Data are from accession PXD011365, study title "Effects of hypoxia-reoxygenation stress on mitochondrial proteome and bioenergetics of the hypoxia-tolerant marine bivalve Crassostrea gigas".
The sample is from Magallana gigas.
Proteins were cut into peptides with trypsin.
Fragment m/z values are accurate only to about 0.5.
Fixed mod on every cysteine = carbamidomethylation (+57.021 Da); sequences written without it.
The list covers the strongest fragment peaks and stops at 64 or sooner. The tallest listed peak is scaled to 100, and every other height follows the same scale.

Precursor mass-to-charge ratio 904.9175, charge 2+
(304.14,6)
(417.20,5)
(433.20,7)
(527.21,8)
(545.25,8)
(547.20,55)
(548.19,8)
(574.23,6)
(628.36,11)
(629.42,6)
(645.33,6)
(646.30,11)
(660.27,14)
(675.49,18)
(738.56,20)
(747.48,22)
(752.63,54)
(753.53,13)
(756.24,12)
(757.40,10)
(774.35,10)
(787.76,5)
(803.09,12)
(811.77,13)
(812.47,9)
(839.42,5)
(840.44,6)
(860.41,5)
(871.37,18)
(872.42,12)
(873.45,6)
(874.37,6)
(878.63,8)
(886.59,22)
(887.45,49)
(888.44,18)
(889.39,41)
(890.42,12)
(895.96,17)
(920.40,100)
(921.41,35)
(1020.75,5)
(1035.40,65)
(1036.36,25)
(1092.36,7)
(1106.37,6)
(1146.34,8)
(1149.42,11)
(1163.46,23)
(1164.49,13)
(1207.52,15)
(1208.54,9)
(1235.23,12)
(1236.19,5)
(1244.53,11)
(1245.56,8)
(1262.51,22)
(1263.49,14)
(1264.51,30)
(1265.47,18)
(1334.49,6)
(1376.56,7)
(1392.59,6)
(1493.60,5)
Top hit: SVETQTQDPYINEER, probability 99%
Mods: none
Molecular formula: C75H117N21O31
Calculated monoisotopic mass: 1807.8224 Da
Error: -1.1 ppm
Taxon: Magallana gigas
Observed mass: 1807.820 Da
Order not shown by the fragments: S1-V2, P9-Y10, E14-R15
Fragment ions: y2 at 304.14, y3 at 433.20, y4 at 547.20, y5 at 660.27, y7 at 920.40, y8 at 1035.40, y9 at 1163.46, y10 at 1264.51, y11 at 1392.59, y12 at 1493.60, y12^2+ at 747.48, y13^2+ at 811.77, b4 at 417.20, b5 at 545.25, b6 at 646.30, b7 at 774.35, b8 at 889.39, b10 at 1149.42, b11 at 1262.51, b12 at 1376.56, b5-H2O at 527.21, b6-H2O at 628.36, b7-H2O at 756.24, b8-H2O at 871.37, b11-H2O at 1244.53, parent-H2O^2+ at 895.96, y4 isotope at 548.19, b6-H2O isotope at 629.42, b8-H2O isotope at 872.42, b8 isotope at 890.42, y7 isotope at 921.41, y8 isotope at 1036.36, y9 isotope at 1164.49, b11 isotope at 1263.49, y10 isotope at 1265.47